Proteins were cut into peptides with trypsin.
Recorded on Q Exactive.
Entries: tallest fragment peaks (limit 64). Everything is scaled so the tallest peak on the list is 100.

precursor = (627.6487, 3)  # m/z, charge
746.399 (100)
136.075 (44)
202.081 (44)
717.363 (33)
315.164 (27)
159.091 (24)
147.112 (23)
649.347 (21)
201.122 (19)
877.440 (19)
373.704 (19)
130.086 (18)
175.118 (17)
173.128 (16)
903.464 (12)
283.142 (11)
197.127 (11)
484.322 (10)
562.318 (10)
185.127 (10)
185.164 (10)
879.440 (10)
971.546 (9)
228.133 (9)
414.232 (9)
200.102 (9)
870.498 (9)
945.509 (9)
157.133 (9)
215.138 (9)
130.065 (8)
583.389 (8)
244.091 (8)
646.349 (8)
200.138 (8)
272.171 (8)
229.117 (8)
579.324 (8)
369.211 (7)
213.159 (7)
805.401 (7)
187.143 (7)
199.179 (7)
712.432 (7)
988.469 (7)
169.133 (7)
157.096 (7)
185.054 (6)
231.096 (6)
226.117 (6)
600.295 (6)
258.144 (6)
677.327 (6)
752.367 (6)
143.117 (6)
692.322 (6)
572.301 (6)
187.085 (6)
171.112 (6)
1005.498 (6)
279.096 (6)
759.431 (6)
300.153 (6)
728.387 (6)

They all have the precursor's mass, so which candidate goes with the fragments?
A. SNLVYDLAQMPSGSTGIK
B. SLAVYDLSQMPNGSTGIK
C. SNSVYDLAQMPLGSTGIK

Chosen: A (SNLVYDLAQMPSGSTGIK).

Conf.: 90%
Labelled peaks: 130.086 y1-NH3, 136.075 immonium Y, 143.117 int. GI-CO, 147.112 y1, 157.133 int. LA-CO, 171.112 int. GI, 185.054 b2-NH3, 185.127 int. LA, 185.164 int. LV-CO, 200.102 int. AQ, 200.138 int. NL-CO, 201.122 y4-NH3^2+, 202.081 b2, 213.159 int. LV, 228.133 int. NL, 229.117 int. DL, 279.096 int. YD, 300.153 int. DLA, 315.164 b3, 373.704 y8^2+, 414.232 b4, 562.318 y6, 649.347 y7, 692.322 b6, 728.387 y8-H2O, 746.399 y8, 805.401 b7, 877.440 y9, 988.469 y10-NH3, 1005.498 y10